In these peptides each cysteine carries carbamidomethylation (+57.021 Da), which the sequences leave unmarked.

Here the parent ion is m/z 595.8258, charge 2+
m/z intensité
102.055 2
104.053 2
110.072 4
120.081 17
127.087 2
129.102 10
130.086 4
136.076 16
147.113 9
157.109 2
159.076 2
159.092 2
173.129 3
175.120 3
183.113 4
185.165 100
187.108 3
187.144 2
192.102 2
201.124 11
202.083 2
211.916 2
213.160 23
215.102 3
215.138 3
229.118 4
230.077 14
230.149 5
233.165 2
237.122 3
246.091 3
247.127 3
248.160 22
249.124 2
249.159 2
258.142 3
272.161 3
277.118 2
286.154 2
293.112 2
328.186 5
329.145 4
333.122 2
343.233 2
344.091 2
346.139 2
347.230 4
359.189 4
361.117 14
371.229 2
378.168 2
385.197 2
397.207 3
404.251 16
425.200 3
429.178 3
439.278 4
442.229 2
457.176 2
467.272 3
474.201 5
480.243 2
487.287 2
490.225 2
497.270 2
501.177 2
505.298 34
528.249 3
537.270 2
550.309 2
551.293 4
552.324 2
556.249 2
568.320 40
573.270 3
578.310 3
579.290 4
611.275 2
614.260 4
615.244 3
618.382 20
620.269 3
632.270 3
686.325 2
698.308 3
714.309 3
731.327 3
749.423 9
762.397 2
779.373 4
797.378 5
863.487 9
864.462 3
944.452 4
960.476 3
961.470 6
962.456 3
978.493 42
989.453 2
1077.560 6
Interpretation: LVDNMITGVTK
P(correct): 99%
Molecular formula: C51H91N13O17S; Monoisotopic mass: 1189.6377 Da; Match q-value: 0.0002; Order taken from the database: none
Annotated peaks: y1 at 147.113, y2 at 248.160, y3 at 347.230, y4 at 404.251, y5 at 505.298, y6 at 618.382, y7 at 749.423, y9 at 978.493, y10 at 1077.560, b2 at 213.160, b3 at 328.186, b4 at 442.229, b5 at 573.270, y1-H2O at 129.102, y1-NH3 at 130.086, y2-H2O at 230.149, y5-H2O at 487.287, y9-H2O at 960.476, y9-NH3 at 961.470, b4-NH3 at 425.200, b5-NH3 at 556.249, a2 at 185.165, int TG at 159.076, int VT-CO at 173.129, int VT-H2O at 183.113, int VD-CO at 187.108, int IT-CO at 187.144, int VT at 201.124, int DN-CO at 202.083, int VD at 215.102, int IT at 215.138, int DN at 230.077, int NM at 246.091, int ITG at 272.161, int VDN at 329.145, int DNM at 361.117, int ITGV at 371.229, int DNMI at 474.201, immonium M at 104.053

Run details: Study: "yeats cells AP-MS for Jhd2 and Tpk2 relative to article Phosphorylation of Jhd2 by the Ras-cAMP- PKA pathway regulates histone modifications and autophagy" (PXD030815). Organism: Saccharomyces cerevisiae. Proteins were digested with trypsin. MS2 spectra: HCD, acquired on Q Exactive HF.